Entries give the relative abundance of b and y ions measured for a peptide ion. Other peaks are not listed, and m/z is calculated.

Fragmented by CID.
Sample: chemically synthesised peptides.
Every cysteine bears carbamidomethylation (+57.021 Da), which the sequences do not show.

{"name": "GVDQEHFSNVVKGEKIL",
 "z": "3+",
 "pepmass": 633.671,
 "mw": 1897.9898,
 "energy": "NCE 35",
 "msms": {"187.144": [1, "y3++"], "245.186": [8, "y2+"], "272.124": [5, "b3+"], "280.176": [1, "y5++"], "333.646": [1, "b6++"], "344.224": [5, "y6++"], "373.281": [5, "y3+"], "393.758": [7, "y7++"], "400.183": [3, "b4+"], "407.180": [2, "b7++"], "443.292": [7, "y8++"], "450.696": [1, "b8++"], "500.314": [2, "y9++"], "502.324": [8, "y4+"], "507.717": [9, "b9++"], "529.225": [9, "b5+"], "543.830": [27, "y10++"], "557.252": [21, "b10++"], "559.345": [29, "y5+"], "606.786": [13, "b11++"], "617.364": [22, "y11++"], "666.284": [8, "b6+"], "670.833": [4, "b12++"], "685.893": [29, "y12++"], "687.440": [35, "y6+"], "699.344": [4, "b13++"], "750.414": [31, "y13++"], "763.865": [30, "b14++"], "786.508": [17, "y7+"], "813.353": [9, "b7+"], "814.444": [14, "y14++"], "827.913": [100, "b15++"], "871.957": [78, "y15++"], "884.455": [60, "b16++"], "885.577": [13, "y8+"], "900.385": [4, "b8+"], "921.491": [1, "y16++"], "999.620": [2, "y9+"], "1014.428": [14, "b9+"], "1086.652": [2, "y10+"], "1113.496": [19, "b10+"], "1212.564": [16, "b11+"], "1233.720": [1, "y11+"], "1340.659": [1, "b12+"], "1370.779": [1, "y12+"], "1397.681": [1, "b13+"], "1526.723": [1, "b14+"], "1654.818": [1, "b15+"]}}

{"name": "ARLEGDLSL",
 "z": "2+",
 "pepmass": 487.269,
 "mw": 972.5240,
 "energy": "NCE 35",
 "msms": {"219.134": [51, "y2+"], "228.146": [3, "b2+"], "332.218": [7, "y3+"], "341.230": [3, "b3+"], "378.206": [5, "b7++"], "421.722": [91, "b8++"], "447.245": [2, "y4+"], "451.751": [1, "y8++"], "470.272": [11, "b4+"], "504.266": [5, "y5+"], "527.294": [2, "b5+"], "633.309": [2, "y6+"], "642.321": [14, "b6+"], "746.393": [4, "y7+"], "755.405": [100, "b7+"], "842.437": [85, "b8+"]}}

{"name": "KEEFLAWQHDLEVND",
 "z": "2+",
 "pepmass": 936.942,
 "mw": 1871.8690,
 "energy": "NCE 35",
 "msms": {"347.156": [4, "y3+"], "387.187": [2, "b3+"], "421.188": [1, "y7++"], "476.199": [1, "y4+"], "485.217": [1, "y8++"], "534.256": [2, "b4+"], "578.257": [1, "y9++"], "585.291": [1, "b9++"], "589.283": [3, "y5+"], "642.804": [6, "b10++"], "647.340": [13, "b5+"], "670.318": [1, "y11++"], "699.346": [9, "b11++"], "704.310": [4, "y6+"], "718.377": [20, "b6+"], "763.867": [54, "b12++"], "808.373": [1, "y13++"], "813.402": [100, "b13++"], "841.369": [20, "y7+"], "870.423": [66, "b14++"], "904.456": [24, "b7+"], "969.427": [5, "y8+"], "1032.515": [15, "b8+"], "1155.506": [19, "y9+"], "1169.574": [9, "b9+"], "1226.544": [14, "y10+"], "1284.601": [12, "b10+"], "1339.628": [5, "y11+"], "1397.685": [9, "b11+"], "1486.696": [2, "y12+"], "1526.727": [10, "b12+"], "1615.739": [2, "y13+"], "1625.796": [3, "b13+"], "1744.781": [1, "y14+"]}}

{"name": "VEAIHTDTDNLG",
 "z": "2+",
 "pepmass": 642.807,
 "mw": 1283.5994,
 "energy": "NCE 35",
 "msms": {"189.123": [1, "y2+"], "229.118": [5, "b2+"], "300.155": [3, "b3+"], "303.166": [2, "y3+"], "326.177": [1, "b6++"], "413.239": [4, "b4+"], "418.193": [2, "y4+"], "434.214": [1, "b8++"], "491.727": [5, "b9++"], "493.233": [1, "y9++"], "519.241": [2, "y5+"], "548.749": [71, "b10++"], "550.298": [11, "b5+"], "593.273": [1, "y11++"], "605.291": [100, "b11++"], "634.268": [27, "y6+"], "651.346": [1, "b6+"], "735.316": [3, "y7+"], "766.373": [5, "b7+"], "867.421": [5, "b8+"], "872.374": [4, "y8+"], "982.448": [11, "b9+"], "985.458": [3, "y9+"], "1056.496": [10, "y10+"], "1096.491": [34, "b10+"], "1185.538": [1, "y11+"]}}

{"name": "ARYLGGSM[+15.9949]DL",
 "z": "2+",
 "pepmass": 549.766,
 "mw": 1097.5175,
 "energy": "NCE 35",
 "msms": {"228.146": [9, "b2+"], "247.129": [19, "y2+"], "281.161": [1, "b5++"], "309.672": [1, "b6++"], "353.188": [1, "b7++"], "391.209": [10, "b3+"], "394.164": [11, "y3+"], "426.705": [5, "b8++"], "481.196": [11, "y4+"], "484.219": [100, "b9++"], "504.293": [85, "b4+"], "514.247": [1, "y9++"], "538.218": [9, "y5+"], "561.314": [26, "b5+"], "595.239": [47, "y6+"], "618.336": [18, "b6+"], "705.368": [15, "b7+"], "708.323": [9, "y7+"], "852.403": [44, "b8+"], "871.387": [16, "y8+"], "967.430": [17, "b9+"], "1027.488": [1, "y9+"]}}